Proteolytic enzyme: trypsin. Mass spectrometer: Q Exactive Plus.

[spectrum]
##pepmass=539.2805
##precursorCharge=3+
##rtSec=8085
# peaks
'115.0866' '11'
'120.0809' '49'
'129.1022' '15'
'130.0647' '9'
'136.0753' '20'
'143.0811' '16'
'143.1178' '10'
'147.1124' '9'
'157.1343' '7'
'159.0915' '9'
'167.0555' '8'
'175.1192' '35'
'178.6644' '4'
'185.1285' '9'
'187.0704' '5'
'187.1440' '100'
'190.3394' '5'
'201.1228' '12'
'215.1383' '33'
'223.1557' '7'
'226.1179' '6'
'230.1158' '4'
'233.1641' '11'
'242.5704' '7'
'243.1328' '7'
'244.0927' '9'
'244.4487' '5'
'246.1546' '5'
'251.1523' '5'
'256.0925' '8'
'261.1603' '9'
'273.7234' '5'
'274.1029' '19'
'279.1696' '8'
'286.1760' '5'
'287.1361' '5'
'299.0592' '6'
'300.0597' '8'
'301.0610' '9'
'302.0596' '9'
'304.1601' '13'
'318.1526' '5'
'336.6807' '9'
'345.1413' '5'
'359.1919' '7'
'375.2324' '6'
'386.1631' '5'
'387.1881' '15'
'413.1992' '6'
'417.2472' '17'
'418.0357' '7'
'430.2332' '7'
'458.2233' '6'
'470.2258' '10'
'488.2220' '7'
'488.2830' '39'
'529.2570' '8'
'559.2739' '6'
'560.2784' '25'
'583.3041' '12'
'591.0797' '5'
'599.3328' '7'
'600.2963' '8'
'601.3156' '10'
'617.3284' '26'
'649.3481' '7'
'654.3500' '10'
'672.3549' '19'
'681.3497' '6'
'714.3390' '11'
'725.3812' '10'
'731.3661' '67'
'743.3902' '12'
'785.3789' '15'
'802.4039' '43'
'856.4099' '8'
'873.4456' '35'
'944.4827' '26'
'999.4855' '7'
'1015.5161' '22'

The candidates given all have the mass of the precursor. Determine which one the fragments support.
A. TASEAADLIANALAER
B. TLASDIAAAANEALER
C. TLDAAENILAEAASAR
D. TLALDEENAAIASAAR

It's B: TLASDIAAAANEALER. How many b and y ions match? 3 for A, 15 for B, 3 for C and 4 for D.

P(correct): 99%
Peak assignments:
175.12: y1 +R
304.16: y2 +E
417.25: y3 +L
488.28: y4 +A
617.33: y5 +E
731.37: y6 +N
802.40: y7 +A
873.45: y8 +A
944.48: y9 +A
1015.52: y10 +A
215.14: b2 +TL
286.18: b3 +A
601.32: b6 +SDI
672.35: b7 +A
743.39: b8 +A
287.14: y2-NH3
600.30: y5-NH3
714.34: y6-NH3
785.38: y7-NH3
856.41: y8-NH3
470.23: b5-H2O
583.30: b6-H2O
654.35: b7-H2O
725.38: b8-H2O
187.14: a2
115.09: AA-CO internal
143.08: AA internal
157.13: LA-CO internal
185.13: LA internal
243.13: LE internal
244.09: NE internal
256.09: ASD-H2O internal
274.10: ASD internal
387.19: LASD internal